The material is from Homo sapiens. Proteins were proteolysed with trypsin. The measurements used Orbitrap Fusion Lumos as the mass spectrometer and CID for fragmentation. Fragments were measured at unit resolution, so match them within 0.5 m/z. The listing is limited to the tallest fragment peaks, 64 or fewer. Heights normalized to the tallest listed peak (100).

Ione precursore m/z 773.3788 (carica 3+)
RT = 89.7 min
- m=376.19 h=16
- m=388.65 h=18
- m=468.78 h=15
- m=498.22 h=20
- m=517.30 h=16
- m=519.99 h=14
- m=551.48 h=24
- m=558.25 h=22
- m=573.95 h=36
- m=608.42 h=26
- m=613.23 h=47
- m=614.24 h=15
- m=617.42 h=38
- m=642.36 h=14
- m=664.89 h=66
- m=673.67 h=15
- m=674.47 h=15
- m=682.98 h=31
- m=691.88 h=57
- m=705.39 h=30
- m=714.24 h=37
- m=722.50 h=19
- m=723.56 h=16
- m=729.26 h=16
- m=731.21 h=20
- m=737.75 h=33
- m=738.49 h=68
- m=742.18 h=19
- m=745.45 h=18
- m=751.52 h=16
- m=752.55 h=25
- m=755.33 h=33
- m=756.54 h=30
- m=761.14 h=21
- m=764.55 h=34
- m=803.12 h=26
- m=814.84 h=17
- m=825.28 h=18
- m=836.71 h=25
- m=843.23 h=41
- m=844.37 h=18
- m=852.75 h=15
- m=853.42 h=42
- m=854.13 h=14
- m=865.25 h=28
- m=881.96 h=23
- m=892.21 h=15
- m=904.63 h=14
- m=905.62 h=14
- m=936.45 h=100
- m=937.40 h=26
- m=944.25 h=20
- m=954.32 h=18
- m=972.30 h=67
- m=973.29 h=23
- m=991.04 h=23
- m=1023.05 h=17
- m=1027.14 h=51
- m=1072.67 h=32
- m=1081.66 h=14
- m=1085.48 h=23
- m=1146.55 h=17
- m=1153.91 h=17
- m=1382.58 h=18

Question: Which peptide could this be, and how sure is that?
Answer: [+229.1629]-TGGLFAC[+57.0215]PLSLEETDC[+57.0215]YR - high

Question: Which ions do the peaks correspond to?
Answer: {"y3": 498.22, "y4": 613.23, "y5": 714.24, "y6": 843.23, "y7": 972.30, "y8": 1085.48, "y11": 1382.58, "y11(2+)": 691.88, "b4": 558.25, "b5": 705.39, "b7": 936.45, "b9": 1146.55, "b9(2+)": 573.95, "b10(2+)": 617.42, "b12(2+)": 738.49, "b13(2+)": 803.12, "b14(2+)": 853.42, "b16(2+)": 991.04, "b17(2+)": 1072.67, "y6-H2O": 825.28, "y7-H2O": 954.32, "b10-H2O(2+)": 608.42, "b11-H2O(2+)": 664.89, "y4 M+1": 614.24, "y6 M+1": 844.37, "y7 M+1": 973.29}